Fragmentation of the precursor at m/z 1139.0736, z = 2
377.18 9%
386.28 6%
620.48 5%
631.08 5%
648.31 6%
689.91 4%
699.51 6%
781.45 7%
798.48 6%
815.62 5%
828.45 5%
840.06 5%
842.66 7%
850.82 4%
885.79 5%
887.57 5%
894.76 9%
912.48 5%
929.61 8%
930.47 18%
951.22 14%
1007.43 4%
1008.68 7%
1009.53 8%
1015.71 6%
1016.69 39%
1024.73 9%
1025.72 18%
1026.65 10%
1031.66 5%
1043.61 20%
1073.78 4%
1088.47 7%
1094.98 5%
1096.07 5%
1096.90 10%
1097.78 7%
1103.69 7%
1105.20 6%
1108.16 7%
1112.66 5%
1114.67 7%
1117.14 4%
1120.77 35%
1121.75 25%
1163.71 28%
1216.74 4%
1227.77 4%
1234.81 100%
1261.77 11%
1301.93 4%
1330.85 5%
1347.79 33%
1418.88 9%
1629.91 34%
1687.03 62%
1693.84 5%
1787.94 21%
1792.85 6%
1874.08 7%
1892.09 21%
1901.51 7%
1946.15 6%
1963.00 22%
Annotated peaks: 386.28 = y4+, 699.51 = y7+ +DVV, 828.45 = y8+ +E, 929.61 = y9+ +T, 1016.69 = y10+ +S, 1163.71 = y11+ +F, 1234.81 = y12+ +A, 1347.79 = y13+ +I, 1418.88 = y14+ +A, 1629.91 = y16+ +PN, 815.62 = y16++, 1687.03 = y17+ +G, 1787.94 = y18+ +T, 894.76 = y18++, 951.22 = y19++ +L, 1024.73 = y20++ +F, 377.18 = b3+ +NDF, 648.31 = b6+ +LTG, 930.47 = b9+ +PNA, 1043.61 = b10+ +I, 1114.67 = b11+ +A, 1261.77 = b12+ +F, 1693.84 = b16+, 1792.85 = b17+ +V, 1892.09 = b18+ +V, 1963.00 = b19+ +A, 1216.74 = y12-H2O+, 912.48 = b9-H2O+, 1025.72 = b10-H2O+, 1874.08 = b18-H2O+, 1946.15 = b19-NH3+, 620.48 = a6+
Candidates: {"NDFLTGPNAIAFSTEDVVAPAK": 0.99}
Modified residues: none; Molecular formula: C102H157N25O34; Mass error: +0.1 ppm; Share of listed intensity explained: 70%; Protein match: Large ribosomal subunit protein uL10 (rplJ, P42923); Location: 73-94; Taxon: Bacillus subtilis; Cleavage: one end was not made by the enzyme; Order not fixed by the main ion series: N1-D2, P7-N8, P20-K22

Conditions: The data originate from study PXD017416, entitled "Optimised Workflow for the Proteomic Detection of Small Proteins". Species of origin: Bacillus subtilis subsp. subtilis str. 168. The sample: strain: 168 trp+; material: cells; extract: trypsin digest; method: LTQ Orbitrap Elite, CID. Protease: trypsin. The experiment used CID for fragmentation. Fragment masses are of low resolution, good to about 0.5 m/z.